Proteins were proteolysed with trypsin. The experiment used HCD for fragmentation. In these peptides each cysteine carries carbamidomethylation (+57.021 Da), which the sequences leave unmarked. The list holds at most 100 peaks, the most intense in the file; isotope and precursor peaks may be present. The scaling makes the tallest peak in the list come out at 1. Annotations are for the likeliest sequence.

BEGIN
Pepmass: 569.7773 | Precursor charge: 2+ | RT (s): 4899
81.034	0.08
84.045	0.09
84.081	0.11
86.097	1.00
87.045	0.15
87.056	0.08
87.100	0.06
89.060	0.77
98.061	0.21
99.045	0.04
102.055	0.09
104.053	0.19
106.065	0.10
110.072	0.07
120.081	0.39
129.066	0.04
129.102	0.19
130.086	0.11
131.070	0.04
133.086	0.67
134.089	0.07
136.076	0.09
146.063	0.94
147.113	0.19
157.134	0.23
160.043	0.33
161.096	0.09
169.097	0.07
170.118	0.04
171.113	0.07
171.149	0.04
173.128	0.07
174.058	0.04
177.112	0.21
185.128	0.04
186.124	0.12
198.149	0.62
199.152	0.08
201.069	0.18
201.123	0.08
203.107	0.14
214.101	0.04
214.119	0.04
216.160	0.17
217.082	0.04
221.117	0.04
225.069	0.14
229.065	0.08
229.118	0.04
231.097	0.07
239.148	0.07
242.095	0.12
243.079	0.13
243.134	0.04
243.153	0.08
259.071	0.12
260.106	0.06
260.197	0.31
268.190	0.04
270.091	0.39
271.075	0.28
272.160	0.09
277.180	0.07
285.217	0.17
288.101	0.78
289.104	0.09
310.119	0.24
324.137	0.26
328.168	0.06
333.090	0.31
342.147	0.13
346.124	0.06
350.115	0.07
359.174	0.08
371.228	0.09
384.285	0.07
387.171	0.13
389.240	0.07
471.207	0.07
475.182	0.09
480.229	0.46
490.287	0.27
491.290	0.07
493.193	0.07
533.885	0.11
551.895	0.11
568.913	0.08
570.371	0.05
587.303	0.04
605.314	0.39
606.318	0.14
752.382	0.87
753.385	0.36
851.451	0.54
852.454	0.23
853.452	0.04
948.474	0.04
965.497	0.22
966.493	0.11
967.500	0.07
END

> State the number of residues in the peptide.
Its length is 9 residues.

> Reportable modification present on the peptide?
Affirmative: acetylation on the N-terminus.

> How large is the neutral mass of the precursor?
(m/z − 1.00728) × 2 = 1137.540 Da.

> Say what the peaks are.
147.113 (y(1) +K), 260.197 (y(2) +L), 389.240 (y(3) +E), 490.287 (y(4) +T), 605.314 (y(5) +D), 752.382 (y(6) +F), 851.451 (y(7) +V), 965.497 (y(8) +N), 174.058 (b(1) +(ac)-M), 288.101 (b(2) +N), 387.171 (b(3) +V), 129.102 (y(1)-H2O), 130.086 (y(1)-NH3), 371.228 (y(3)-H2O), 587.303 (y(5)-H2O), 948.474 (y(8)-NH3), 270.091 (b(2)-H2O), 271.075 (b(2)-NH3), 146.063 (a(1)), 260.106 (a(2)), 359.174 (a(3)), 186.124 (NV-CO internal), 214.119 (NV internal), 217.082 (DT internal), 231.097 (TE internal), 243.134 (EL internal), 346.124 (DTE internal), 493.193 (FDTE internal), 84.045 (immonium E-H2O), 84.081 (immonium K-NH3), 86.097 (immonium L/I), 87.056 (immonium N), 102.055 (immonium E), 104.053 (immonium M), 120.081 (immonium F), 87.100 (immonium L/I iso1), 289.104 (b(2) iso1), 491.290 (y(4) iso1), 606.318 (y(5) iso1), 753.385 (y(6) iso1), 852.454 (y(7) iso1), 853.452 (y(7) iso2), 966.493 (y(8) iso1), 967.500 (y(8) iso2)

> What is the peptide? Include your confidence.
- (ac)-MNVFDTELK (prob. 0.99)

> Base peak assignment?
The ion observed at m/z 86.097 is immonium L/I. It represents the immonium ion of leucine or isoleucine.